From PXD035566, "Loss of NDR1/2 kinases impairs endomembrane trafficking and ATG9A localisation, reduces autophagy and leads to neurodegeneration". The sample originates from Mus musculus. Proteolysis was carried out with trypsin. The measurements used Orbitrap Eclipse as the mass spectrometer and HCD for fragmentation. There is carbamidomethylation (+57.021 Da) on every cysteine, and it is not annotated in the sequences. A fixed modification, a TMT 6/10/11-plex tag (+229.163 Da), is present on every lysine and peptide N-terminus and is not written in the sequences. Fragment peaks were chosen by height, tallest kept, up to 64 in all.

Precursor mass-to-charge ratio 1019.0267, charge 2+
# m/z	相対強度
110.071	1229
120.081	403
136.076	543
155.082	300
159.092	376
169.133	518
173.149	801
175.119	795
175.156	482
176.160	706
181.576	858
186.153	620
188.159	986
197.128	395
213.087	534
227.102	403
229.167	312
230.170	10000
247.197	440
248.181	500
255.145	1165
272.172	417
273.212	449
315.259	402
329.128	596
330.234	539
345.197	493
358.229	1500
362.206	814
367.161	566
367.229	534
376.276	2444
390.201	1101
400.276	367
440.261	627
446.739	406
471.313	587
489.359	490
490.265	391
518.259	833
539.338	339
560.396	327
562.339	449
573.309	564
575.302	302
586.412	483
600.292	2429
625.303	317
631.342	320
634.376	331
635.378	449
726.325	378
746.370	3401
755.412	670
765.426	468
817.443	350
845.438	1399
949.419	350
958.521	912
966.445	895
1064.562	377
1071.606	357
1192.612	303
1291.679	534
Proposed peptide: CQLDVLLPGPDCPAPR
Reliability: confident
Precursor error: +0.1 ppm
Explained intensity: 54%
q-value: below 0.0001
From protein: CCN family member 3 (Ccn3, Q64299)
Organism: Mus musculus
Order not fixed by the main ion series: P8-D11, P13-A14
Annotation: 175.119: y1 | 230.170: tag ion | 255.145: y2-NH3 | 272.172: y2 | 329.128: int CPA | 362.206: a1 | 367.161: int PGPD | 390.201: b1 | 440.261: y4 | 490.265: a2 | 518.259: b2 | 600.292: y5 | 631.342: b3 | 746.370: b4 | 817.443: a5 | 845.438: b5 | 949.419: y9-NH3 | 958.521: b6 | 966.445: y9 | 1071.606: b7 | 1192.612: y11 | 1291.679: y12